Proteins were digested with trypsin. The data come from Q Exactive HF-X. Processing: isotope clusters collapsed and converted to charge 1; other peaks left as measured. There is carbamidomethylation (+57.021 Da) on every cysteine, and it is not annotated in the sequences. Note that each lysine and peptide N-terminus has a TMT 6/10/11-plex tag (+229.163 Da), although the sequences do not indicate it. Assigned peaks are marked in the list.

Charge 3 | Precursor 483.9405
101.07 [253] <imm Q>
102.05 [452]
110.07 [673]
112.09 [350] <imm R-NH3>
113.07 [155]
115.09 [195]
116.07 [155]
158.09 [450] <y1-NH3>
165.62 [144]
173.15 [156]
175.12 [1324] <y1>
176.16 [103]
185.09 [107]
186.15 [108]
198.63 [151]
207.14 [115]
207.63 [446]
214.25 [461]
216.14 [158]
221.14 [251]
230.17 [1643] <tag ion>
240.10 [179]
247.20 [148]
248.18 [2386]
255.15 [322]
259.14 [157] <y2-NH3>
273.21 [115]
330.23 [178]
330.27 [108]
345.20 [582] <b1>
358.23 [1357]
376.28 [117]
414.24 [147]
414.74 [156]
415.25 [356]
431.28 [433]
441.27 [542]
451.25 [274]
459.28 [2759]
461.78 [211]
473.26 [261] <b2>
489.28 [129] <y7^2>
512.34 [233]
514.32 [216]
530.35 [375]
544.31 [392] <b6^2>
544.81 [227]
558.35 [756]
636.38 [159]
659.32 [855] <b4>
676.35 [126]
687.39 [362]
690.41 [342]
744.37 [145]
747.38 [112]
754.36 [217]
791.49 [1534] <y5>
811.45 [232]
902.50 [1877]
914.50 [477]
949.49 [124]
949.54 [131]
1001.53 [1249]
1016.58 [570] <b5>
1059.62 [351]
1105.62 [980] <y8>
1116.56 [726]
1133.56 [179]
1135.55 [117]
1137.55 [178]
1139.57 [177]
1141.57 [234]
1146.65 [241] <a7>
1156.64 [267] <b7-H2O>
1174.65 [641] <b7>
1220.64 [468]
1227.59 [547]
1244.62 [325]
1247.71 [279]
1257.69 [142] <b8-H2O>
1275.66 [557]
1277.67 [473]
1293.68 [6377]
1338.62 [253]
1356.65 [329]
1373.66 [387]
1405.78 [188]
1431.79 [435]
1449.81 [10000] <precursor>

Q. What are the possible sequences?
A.
* DQADKASTR (99%)

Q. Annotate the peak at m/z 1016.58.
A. m/z 1016.58 is assigned as b5, that is, the first 5 residues (DQADK), charge 1+.

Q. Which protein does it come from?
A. Myosin-9 (MYH9, P35579), residues 1863 to 1871.

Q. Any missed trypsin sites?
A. The chain stayed uncut after K5, which makes 1.

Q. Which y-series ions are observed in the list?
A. y1, y5, y7 and y8.